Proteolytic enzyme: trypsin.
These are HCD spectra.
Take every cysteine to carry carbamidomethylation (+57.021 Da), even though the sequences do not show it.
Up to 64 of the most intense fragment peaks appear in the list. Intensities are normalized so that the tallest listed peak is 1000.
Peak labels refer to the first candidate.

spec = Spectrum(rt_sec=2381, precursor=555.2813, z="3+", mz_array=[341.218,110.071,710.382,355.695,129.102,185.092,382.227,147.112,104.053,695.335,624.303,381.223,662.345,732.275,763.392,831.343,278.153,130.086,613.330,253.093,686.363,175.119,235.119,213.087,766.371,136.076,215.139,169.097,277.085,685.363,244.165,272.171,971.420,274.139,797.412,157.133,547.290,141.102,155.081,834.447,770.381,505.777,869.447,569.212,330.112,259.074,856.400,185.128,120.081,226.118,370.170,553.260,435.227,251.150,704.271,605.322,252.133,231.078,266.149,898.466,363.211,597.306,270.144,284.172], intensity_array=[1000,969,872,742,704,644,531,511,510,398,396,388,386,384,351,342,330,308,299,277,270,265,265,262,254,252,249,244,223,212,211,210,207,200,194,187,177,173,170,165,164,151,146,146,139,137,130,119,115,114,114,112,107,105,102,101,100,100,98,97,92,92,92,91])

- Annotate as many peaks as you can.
  147.11 y1 +K, 244.17 y2 +P, 341.22 y3 +P, 613.33 y6 +GSQ, 710.38 y7 +P, 355.70 y7++, 797.41 y8 +S, 898.47 y9 +T, 213.09 b2 +DP, 553.26 b6, 624.30 b7 +A, 695.34 b8 +A, 766.37 b9 +A, 129.10 y1-H2O, 130.09 y1-NH3, 270.14 y5-NH3++, 185.09 a2, 266.15 int. PPA, 370.17 int. PGSQ

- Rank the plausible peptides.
  DPPATAAAATSPGSQPPK (0.99)